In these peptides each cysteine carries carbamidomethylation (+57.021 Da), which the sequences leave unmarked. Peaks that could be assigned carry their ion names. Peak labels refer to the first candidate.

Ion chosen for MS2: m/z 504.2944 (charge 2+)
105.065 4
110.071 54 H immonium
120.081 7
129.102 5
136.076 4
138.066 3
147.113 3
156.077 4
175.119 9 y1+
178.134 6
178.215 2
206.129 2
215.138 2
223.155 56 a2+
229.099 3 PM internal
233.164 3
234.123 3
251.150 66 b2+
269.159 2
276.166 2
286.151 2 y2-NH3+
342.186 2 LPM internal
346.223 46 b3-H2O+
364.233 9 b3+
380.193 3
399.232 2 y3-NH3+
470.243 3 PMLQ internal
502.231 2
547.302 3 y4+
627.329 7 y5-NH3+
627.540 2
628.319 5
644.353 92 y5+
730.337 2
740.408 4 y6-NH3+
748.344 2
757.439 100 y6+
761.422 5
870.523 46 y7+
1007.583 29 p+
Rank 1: HLLPMLQR
Confidence in the match: 50%
Not ruled out: HLIPMLQR (50%)
Measured neutral mass: 1006.574 Da

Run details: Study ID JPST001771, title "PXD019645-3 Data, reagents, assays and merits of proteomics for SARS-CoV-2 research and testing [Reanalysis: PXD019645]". The sample: material: cells. Enzyme: trypsin. Spectra from Orbitrap Fusion Lumos.